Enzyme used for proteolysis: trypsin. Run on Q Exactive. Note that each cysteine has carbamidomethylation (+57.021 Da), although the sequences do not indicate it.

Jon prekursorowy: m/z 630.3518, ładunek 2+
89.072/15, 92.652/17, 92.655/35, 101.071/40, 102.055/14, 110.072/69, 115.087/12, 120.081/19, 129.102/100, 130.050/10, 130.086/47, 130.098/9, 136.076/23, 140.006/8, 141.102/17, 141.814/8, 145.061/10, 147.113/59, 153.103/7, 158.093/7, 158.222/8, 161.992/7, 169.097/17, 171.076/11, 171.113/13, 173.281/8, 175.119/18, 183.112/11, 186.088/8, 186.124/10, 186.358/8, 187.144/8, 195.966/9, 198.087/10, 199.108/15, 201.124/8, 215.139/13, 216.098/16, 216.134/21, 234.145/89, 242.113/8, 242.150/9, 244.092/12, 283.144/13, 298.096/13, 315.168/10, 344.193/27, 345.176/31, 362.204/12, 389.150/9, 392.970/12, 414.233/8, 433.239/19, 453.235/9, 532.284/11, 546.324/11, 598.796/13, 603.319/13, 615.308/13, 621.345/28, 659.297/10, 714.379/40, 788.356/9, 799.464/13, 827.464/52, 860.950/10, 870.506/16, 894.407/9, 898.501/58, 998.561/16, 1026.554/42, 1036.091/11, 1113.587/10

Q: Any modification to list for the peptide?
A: None to report.

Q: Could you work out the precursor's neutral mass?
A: 1258.689 Da, where the mass equals 2 times (m/z − 1.00728).

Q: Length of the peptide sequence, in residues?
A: Peptide length = 11 residues.

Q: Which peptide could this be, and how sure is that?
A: LSREEVIAQSK
Estimated probability: 99%

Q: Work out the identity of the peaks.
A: {"147.113": "y1 +K", "234.145": "y2 +S", "362.204": "y3 +Q", "433.239": "y4 +A", "546.324": "y5 +I", "201.124": "b2 +LS", "615.308": "b5 +REE", "714.379": "b6 +V", "827.464": "b7 +I", "414.233": "b7²⁺", "898.501": "b8 +A", "1026.554": "b9 +Q", "1113.587": "b10 +S", "129.102": "y1-H2O", "130.086": "y1-NH3", "216.134": "y2-H2O", "344.193": "y3-H2O", "345.176": "y3-NH3", "183.112": "b2-H2O", "799.464": "a7", "870.506": "a8", "998.561": "a9", "621.345": "precursor-H2O²⁺", "198.087": "int. QS-H2O", "216.098": "int. QS", "101.071": "imm(Q)", "102.055": "imm(E)"}

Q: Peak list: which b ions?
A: b2, b5, b6, b7, b8, b9 and b10.

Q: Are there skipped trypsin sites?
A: The missed-cleavage count is 1, with no cut after R3.